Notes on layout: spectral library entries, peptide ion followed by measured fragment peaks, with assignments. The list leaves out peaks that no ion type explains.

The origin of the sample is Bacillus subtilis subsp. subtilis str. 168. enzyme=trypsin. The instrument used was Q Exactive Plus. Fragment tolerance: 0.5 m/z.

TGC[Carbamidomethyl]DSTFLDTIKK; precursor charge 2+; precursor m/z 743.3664
1328.57 / 59 y11 M+1
1327.69 / 106 y11
1211.48 / 93 b11
1193.34 / 189 b11-H2O
1168.64 / 378 y10 M+1
1167.58 / 699 y10
1149.64 / 157 y10-H2O
1098.34 / 77 b10
1053.59 / 416 y9 M+1
1052.53 / 838 y9
1035.51 / 94 y9-NH3
998.30 / 170 b9 M+1
997.29 / 399 b9
966.66 / 224 y8 M+1
965.56 / 570 y8
882.34 / 66 b8
865.69 / 294 y7 M+1
864.49 / 999 y7
751.31 / 81 b7-H2O
717.61 / 191 y6
692.85 / 328 y12²⁺
664.33 / 649 y11²⁺
605.43 / 94 y5 M+1
604.45 / 640 y5
586.31 / 197 y5-H2O
527.01 / 113 y9²⁺
521.19 / 81 b5
503.14 / 126 b5-H2O
490.42 / 74 y4 M+1
489.30 / 679 y4
434.22 / 344 b4
388.31 / 60 y3
319.13 / 131 b3
275.27 / 124 y2
257.20 / 73 y2-H2O
Confidence: 99%

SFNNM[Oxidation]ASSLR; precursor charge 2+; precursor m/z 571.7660
968.34 / 72 b9
950.61 / 34 b9-H2O
909.48 / 203 y8 M+1
908.47 / 697 y8
892.48 / 34 y8-NH3 M+1
891.50 / 312 y8-NH3
838.34 / 24 b8-NH3
795.46 / 79 y7 M+1
794.46 / 522 y7
768.24 / 73 b7
680.52 / 299 y6
664.28 / 111 b6-NH3
610.23 / 159 b5
593.21 / 152 b5-NH3
592.21 / 73 b5-H2O
534.38 / 109 y5 M+1
533.41 / 892 y5
528.35 / 126 y9²⁺
462.21 / 673 y4
454.81 / 999 y8²⁺
446.10 / 315 b4-NH3 or y8-H2O²⁺
376.22 / 87 y3 M+1
375.32 / 516 y3
349.23 / 27 b3
331.17 / 46 b3-H2O
288.26 / 78 y2
235.13 / 118 b2
207.12 / 271 a2
175.08 / 65 y1
Confidence: 99%

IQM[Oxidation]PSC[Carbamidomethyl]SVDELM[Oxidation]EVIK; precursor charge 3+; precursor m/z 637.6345
1276.53 / 69 b11
1163.43 / 80 b10
992.45 / 380 y8
919.37 / 200 b8
882.72 / 999 b15²⁺
826.27 / 752 b14²⁺
776.86 / 300 b13²⁺
748.44 / 292 y6
589.68 / 190 y10²⁺
573.38 / 322 b5 or b10-H2O²⁺
496.66 / 127 y8²⁺
389.33 / 112 b3
359.34 / 65 y3
260.13 / 75 y2
Confidence: 99%

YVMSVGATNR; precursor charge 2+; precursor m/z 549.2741
836.50 / 54 y8 M+1
835.39 / 481 y8
817.33 / 24 y8-H2O
708.20 / 23 b7
705.54 / 33 y7 M+1
704.40 / 284 y7
637.27 / 20 b6
618.42 / 17 y6 M+1
617.40 / 135 y6
580.16 / 100 b5
562.13 / 154 b5-H2O
519.29 / 57 y5 M+1
518.24 / 999 y5
500.38 / 27 y5-H2O
481.04 / 33 b4
463.13 / 30 b4-H2O
461.27 / 109 y4
418.20 / 53 y8²⁺
394.12 / 36 b3
390.18 / 94 y3
289.30 / 20 y2
262.97 / 152 b2
235.07 / 139 a2
Confidence: 99%